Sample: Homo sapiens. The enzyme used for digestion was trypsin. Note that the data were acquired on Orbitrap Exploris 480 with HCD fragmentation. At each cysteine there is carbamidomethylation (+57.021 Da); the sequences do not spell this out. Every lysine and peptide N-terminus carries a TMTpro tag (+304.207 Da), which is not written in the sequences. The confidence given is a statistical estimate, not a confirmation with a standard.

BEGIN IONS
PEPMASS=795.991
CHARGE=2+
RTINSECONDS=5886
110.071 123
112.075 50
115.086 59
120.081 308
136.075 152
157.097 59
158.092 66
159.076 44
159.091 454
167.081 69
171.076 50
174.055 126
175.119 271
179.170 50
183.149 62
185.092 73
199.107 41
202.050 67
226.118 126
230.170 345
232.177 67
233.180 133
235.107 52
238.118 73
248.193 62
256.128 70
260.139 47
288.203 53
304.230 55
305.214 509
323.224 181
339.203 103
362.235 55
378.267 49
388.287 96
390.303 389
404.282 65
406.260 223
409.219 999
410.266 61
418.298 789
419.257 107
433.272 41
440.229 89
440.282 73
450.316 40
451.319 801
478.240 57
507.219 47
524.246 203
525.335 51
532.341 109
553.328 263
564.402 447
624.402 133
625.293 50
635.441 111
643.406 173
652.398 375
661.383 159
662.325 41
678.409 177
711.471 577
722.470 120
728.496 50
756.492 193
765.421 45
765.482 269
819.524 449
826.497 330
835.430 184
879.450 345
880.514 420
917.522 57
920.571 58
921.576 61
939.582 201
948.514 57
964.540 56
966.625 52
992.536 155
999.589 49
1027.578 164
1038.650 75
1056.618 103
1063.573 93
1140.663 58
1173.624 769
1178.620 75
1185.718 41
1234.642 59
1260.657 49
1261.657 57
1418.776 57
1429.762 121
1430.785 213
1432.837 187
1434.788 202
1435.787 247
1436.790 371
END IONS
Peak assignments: 451.32 y1; 711.47 y3; 305.21 tag ion; 564.40 y2; 880.51 b5; 652.40 b3; 826.50 y4; 120.08 imm(F); 765.48 b4; 553.33 b2; 406.26 b1; 939.58 y5; 1027.58 b6; 624.40 a3; 1038.65 y6; 1140.66 b7; 525.34 a2; 378.27 a1; 1185.72 y7
Peptide call: TFVLN(deam)FIK (0.99)
Modifications: deamidation on N5
Formula: C65[13C]14H125N11[15N]4O18
Theoretical neutral mass: 1589.9678 Da
Explained intensity: 31%
Backbone bonds with an ion: 7 of 7
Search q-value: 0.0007
Taxon: Homo sapiens
Measured neutral mass: 1589.967 Da
Order not shown by the fragments: none